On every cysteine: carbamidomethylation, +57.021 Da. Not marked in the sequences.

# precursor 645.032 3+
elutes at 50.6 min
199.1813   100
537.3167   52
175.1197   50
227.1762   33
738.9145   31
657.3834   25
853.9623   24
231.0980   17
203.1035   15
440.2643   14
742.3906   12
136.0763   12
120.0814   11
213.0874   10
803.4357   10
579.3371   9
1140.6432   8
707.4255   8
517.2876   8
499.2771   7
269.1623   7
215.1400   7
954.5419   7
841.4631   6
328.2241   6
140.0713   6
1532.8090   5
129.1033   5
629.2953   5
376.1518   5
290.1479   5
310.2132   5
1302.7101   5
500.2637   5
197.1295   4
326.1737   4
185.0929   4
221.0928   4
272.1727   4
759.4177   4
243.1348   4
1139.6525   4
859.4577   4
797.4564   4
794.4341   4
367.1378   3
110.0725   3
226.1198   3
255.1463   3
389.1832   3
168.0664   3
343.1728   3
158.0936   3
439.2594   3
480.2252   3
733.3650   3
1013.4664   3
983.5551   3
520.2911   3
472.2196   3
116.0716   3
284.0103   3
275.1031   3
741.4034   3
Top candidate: LLTEYGVSVLVLEARDR (99%)
Mods: none | Monoisotopic mass: 1932.0680 Da | Explained intensity: 71% | Backbone bonds with an ion: 9 of 16 | Protein match: Amine oxidase [flavin-containing] A (MAOA, P21397) | Location: 31-47 | Measured neutral mass: 1932.074 Da | Order not fixed by the main ion series: G6-V7, S8-V11, L12-E13, A14-R15
Annotation: y1 +R = 175.1197 | y2 +D = 290.1479 | y4 +AR = 517.2876 | y6 +LE = 759.4177 | y10++ = 579.3371 | y12++ +GV = 657.3834 | y13++ +Y = 738.9145 | y14++ +E = 803.4357 | y15++ +T = 853.9623 | b2 +LL = 227.1762 | b3 +T = 328.2241 | y1-NH3 = 158.0936 | y4-H2O = 499.2771 | y4-NH3 = 500.2637 | y6-H2O = 741.4034 | y6-NH3 = 742.3906 | y7-NH3 = 841.4631 | y8-NH3 = 954.5419 | y10-H2O = 1139.6525 | y10-NH3 = 1140.6432 | y14-H2O++ = 794.4341 | b3-H2O = 310.2132 | b4-H2O = 439.2594 | a2 = 199.1813 | int(LT-H2O) = 197.1295 | int(TE-CO) = 203.1035 | int(TE-H2O) = 213.0874 | int(LT) = 215.1400 | int(YG) = 221.0928 | int(TE) = 231.0980 | int(LE) = 243.1348 | int(ARD) = 343.1728 | int(EARD) = 472.2196 | Imm-Y = 136.0763

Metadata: Organism(s): Homo sapiens. Proteolytic enzyme: trypsin. Fragmentation mode: HCD.